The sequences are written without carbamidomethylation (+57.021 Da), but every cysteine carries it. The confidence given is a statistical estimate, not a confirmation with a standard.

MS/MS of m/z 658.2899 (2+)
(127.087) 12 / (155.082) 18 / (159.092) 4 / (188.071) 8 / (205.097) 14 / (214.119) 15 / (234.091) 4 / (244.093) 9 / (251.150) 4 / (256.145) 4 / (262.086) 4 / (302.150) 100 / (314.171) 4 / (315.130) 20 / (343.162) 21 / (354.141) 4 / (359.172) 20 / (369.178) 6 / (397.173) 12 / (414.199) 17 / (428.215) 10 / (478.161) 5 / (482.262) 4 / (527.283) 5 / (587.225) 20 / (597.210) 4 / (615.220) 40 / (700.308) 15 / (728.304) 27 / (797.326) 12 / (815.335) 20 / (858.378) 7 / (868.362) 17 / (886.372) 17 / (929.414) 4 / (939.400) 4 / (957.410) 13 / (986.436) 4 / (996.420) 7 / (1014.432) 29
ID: CTTDHISAAGPW
Match confidence: 99%
Other candidates: none
Molecular formula: C56H82N16O19S | Monoisotopic mass: 1314.5663 Da | Mass error: -0.8 ppm | Intensity explained: 76% | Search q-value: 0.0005 | Protein: Probable aconitate hydratase, mitochondrial (aco-2, P34455) | Neutral mass: 1314.565 Da | Cleavage: one end was not made by the enzyme
Fragment assignments: 205.097 is y1 +W; 302.150 is y2 +P; 359.172 is y3 +G; 262.086 is b2 +CT; 478.161 is b4 +TD; 615.220 is b5 +H; 728.304 is b6 +I; 815.335 is b7 +S; 886.372 is b8 +A; 957.410 is b9 +A; 1014.432 is b10 +G; 597.210 is b5-H2O; 797.326 is b7-H2O; 868.362 is b8-H2O; 939.400 is b9-H2O; 996.420 is b10-H2O; 234.091 is a2; 587.225 is a5; 700.308 is a6; 858.378 is a8; 929.414 is a9; 986.436 is a10; 127.087 is int(GP-CO); 155.082 is int(GP); 251.150 is int(HI); 354.141 is int(TDH); 159.092 is immonium W

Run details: The sample is from Caenorhabditis elegans. Sample conditions: strain: syp-4::ha(ie29); gfp::cosa-1(meIs8); genotype: HA-tagged SYP-4, GFP-tagged COSA-1; material: meiotic nuclei from germline; time: young adult (48 hours after L1); medium: peptone-enriched nematode growth medium with E. coli OP50; treatment: bait: anti-HA antibody (SYP-4::HA); extract: anti-HA immunoprecipitation, in-gel digestion. The protease here was chymotrypsin.